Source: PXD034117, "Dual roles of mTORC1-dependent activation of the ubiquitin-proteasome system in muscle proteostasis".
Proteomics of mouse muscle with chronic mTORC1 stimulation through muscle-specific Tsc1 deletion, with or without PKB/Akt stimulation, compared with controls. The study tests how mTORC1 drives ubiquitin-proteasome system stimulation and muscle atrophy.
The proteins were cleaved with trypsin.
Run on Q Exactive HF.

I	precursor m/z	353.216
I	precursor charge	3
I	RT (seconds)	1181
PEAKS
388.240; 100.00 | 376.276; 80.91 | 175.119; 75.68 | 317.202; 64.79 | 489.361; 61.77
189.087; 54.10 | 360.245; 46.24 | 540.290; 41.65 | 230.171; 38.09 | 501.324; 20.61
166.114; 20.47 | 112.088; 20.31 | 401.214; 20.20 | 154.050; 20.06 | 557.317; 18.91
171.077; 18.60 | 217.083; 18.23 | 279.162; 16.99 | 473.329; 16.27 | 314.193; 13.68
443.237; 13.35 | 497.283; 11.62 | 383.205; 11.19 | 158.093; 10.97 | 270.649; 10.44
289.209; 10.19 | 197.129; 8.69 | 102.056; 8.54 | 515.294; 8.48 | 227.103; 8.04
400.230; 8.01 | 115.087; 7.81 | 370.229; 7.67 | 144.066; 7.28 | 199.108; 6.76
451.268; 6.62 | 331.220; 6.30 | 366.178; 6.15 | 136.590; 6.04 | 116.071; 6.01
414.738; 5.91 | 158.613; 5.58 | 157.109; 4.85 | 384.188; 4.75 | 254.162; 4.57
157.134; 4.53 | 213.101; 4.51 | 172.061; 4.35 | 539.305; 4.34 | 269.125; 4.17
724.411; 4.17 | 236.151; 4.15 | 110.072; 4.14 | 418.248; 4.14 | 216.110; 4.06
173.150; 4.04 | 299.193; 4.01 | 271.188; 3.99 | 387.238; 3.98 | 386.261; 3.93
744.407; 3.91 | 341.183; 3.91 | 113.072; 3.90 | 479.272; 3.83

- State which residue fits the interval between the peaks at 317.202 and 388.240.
  The gap equals 71.038 and corresponds to alanine (A), which has a residue mass of 71.037.

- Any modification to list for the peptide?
  Yes, the peptide is modified: a TMT 6/10/11-plex tag on the N-terminus.

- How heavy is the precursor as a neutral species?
  Computed: 1056.626 Da. Method: (m/z − 1.00728) × 3.

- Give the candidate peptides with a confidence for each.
  [TMT6plex]-SAIPERR
Estimated confidence: high, 95%

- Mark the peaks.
  102.06 [E immonium], 112.09 [R-17 immonium], 157.11 [y1-18], 158.09 [y1-17], 166.11 [y2^2], 175.12 [y1], 199.11 [int(PE-28)], 227.10 [int(PE)], 230.17 [tag ion], 270.65 [y4-17^2], 279.16 [y4^2], 289.21 [a1], 314.19 [y2-17], 317.20 [b1], 331.22 [y2], 360.25 [a2], 370.23 [b2-18], 383.21 [int(PER)], 388.24 [b2], 443.24 [y3-17], 473.33 [a3], 501.32 [b3], 539.31 [y4-18], 540.29 [y4-17], 557.32 [y4], 724.41 [y6-17]

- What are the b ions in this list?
  b1, b2 and b3.

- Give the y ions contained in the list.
  y1, y2 and y4.

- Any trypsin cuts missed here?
  Yes: after R6 (1 in all).

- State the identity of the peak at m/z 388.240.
  The identity of the m/z 388.240 peak is b2: the first 2 residues (SA), charge 1+.